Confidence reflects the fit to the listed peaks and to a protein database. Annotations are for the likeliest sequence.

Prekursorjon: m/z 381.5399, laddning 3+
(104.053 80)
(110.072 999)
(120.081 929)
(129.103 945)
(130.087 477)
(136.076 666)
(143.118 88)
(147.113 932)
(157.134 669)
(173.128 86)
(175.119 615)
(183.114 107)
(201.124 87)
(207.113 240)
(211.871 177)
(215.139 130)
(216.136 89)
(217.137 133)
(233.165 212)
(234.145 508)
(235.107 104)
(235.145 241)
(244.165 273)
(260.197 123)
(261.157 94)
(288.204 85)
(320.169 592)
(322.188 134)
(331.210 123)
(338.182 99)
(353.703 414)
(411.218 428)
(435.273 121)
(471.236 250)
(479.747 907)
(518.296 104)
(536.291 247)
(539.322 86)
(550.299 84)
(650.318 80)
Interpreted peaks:
175.119: y(1) +R
435.273: y(3) +IF
550.299: y(4) +D
353.703: y(5)(2+) +R
479.747: y(7)(2+) +HD
320.169: y(7)(3+)
536.291: y(8)(2+) +L
322.188: b(3) +ALH
411.218: b(7)(2+)
471.236: y(7)-NH3(2+)
157.134: a(2)
110.072: Imm-H
120.081: Imm-F
Rank 1: ALHDRDIFR (confidence 99%)
Mods: none
Monoisotopic mass: 1141.5992 Da
Precursor mass error: -1.2 ppm
Matched intensity: 50%
Cleavages seen: 8 of 8
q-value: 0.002
Protein's organism: Clostridioides difficile
Order taken from the database: none

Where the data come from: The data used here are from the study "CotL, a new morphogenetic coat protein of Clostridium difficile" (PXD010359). The sample under study is from Clostridioides difficile 630. The study characterises CotL, a spore coat protein of Clostridioides difficile needed for assembly of the spore coat and exosporium. Shotgun proteomics of purified spores was used to identify spore proteins. Only one run, from strain 630 spores, is deposited here. Experimental condition: strain: 630; material: spores; extract: total spore proteins, urea 8 M. Enzyme used for proteolysis: trypsin. For these measurements the instrument was Q Exactive HF and fragmentation was done by HCD.